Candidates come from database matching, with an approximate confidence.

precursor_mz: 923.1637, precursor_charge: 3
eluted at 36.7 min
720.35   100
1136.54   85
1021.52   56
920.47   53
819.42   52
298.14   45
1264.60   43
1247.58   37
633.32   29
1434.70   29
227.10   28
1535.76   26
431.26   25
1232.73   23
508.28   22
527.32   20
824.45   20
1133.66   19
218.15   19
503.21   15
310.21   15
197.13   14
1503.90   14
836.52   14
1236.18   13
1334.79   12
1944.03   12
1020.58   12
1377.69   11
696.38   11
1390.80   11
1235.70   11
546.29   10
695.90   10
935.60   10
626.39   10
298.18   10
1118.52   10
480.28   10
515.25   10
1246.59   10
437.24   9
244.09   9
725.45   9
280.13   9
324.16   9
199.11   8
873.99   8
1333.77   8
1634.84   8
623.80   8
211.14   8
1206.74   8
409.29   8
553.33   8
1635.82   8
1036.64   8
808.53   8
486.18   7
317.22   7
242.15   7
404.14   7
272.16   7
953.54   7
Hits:
1. APEPISTKPVIVTGLQDTTVSSDNVAK (confident)
Chemical formula: C120H203N31O43 | Precursor mass error: +1.5 ppm | Matched intensity: 82% | Bonds covered: 19 of 26 | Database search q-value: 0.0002 | Precursor neutral mass: 2766.469 Da
Assigned peaks: 197.13 (PV internal) | 199.11 (PE-CO internal) | 211.14 (PI internal) | 218.15 (y2) | 227.10 (PE internal) | 242.15 (LQ internal) | 244.09 (QD internal) | 272.16 (TGL internal) | 280.13 (b3-H2O) | 298.14 (b3) | 298.18 (PIS internal) | 310.21 (PVI internal) | 317.22 (y3) | 324.16 (PEP internal) | 404.14 (SSDN internal) | 431.26 (y4) | 437.24 (PEPI internal) | 480.28 (a5) | 508.28 (b5) | 527.32 (PISTK internal) | 546.29 (y5) | 623.80 (y12-H2O++) | 633.32 (y6) | 695.90 (b14++) | 720.35 (y7) | 819.42 (y8) | 824.45 (b8) | 873.99 (b17++) | 920.47 (y9) | 1020.58 (b10) | 1021.52 (y10) | 1133.66 (b11) | 1136.54 (y11) | 1232.73 (b12) | 1246.59 (y12-H2O) | 1247.58 (y12-NH3) | 1264.60 (y12) | 1333.77 (b13) | 1377.69 (y13) | 1390.80 (b14) | 1434.70 (y14) | 1535.76 (y15) | 1944.03 (y19)

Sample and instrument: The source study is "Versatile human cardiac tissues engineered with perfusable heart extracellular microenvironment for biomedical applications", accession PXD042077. The sample originates from Sus scrofa domesticus. Experimental condition: material: decellularized heart extracellular matrix hydrogel. The digestion used trypsin. Run on Q Exactive HF, fragmented with HCD.